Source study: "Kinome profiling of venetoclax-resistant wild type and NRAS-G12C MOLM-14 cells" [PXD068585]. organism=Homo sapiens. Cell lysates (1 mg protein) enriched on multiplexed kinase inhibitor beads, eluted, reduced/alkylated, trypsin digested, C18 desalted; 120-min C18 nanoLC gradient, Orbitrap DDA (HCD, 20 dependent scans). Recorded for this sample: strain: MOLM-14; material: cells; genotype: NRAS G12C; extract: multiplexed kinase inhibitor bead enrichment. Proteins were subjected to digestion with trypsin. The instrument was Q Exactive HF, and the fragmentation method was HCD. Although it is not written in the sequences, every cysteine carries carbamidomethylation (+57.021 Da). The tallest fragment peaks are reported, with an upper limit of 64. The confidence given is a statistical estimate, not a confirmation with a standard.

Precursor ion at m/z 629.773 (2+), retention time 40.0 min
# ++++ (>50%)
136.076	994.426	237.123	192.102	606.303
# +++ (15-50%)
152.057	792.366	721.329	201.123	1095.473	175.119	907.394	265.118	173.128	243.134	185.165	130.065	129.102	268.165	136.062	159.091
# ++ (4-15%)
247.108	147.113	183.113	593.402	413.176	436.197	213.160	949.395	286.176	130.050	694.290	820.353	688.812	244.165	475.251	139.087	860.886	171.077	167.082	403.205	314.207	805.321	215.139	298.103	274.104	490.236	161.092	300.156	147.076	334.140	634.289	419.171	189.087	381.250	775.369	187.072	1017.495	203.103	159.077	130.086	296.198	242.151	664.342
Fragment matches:
ion	m/z
y1 +R	175.119
y3 +CT	436.197
y5 +GL	606.303
y6 +D	721.329
y7 +A	792.366
y8 +D	907.394
y9 +S	994.426
y10 +T	1095.473
b2 +YT	265.118
y3-NH3	419.171
b2-H2O	247.108
b3-H2O	334.140
a2	237.123
internal DA-CO	159.077
internal TS-CO	161.092
internal TS-H2O	171.077
internal DA	187.072
internal TS	189.087
internal SDA	274.104
Imm-Y	136.076
Rank 1: YTSDADGLCTR
Reliability: confident
Could also be: none close
Intensity explained: 49%
Protein: Tyrosine-protein kinase CSK (CSK, P41240)
Measured neutral mass: 1257.531 Da
Specificity: one end was not made by the enzyme